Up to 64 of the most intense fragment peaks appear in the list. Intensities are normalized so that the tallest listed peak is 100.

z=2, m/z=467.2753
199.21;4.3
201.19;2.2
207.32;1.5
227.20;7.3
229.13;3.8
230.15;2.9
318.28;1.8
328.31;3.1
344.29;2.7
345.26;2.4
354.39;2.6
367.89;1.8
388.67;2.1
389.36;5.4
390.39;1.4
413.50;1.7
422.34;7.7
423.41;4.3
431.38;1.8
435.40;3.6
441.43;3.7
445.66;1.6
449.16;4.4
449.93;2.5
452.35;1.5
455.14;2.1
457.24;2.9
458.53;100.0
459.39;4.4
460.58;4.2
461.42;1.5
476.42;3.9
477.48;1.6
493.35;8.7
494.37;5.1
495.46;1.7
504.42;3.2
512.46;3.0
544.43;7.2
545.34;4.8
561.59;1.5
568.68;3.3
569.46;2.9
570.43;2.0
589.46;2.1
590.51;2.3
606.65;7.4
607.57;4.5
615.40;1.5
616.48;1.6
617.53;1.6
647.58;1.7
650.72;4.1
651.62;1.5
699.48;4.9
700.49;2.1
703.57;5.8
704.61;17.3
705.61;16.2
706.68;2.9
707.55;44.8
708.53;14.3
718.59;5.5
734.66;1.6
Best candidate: LLTIAGAM(+15.99)K
Assignment confidence: 0.95
Modified residues: oxidation on M8
Chemical formula: C41H76N10O12S
Monoisotopic mass: 932.5365 Da
Precursor error: -0.5 ppm
Bonds covered: 4 of 8
Measured neutral mass: 932.536 Da
Stretches of unproven order: G6-K9
Ions assigned: y4 422.34 | y5 493.35 | y7 707.55 | b2 227.20 | b3 328.31 | b4 441.43 | b5 512.46 | y6-17 589.46 | a2 199.21 | p-18^2+ 458.53 | y7 13C 708.53

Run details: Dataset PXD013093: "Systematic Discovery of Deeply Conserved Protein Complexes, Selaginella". organism=Selaginella moellendorffii. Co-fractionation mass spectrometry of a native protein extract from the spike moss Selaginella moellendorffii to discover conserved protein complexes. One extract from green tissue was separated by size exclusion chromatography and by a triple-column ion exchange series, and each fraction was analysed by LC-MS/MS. Sample conditions: run type: fraction series; material: green tissue; extract: native protein extract, size exclusion chromatography; fraction: SEC fraction 23. The digest was prepared with trypsin. Instrument for these spectra: Orbitrap Fusion Lumos. Expect fragment mass errors of up to 0.5 m/z.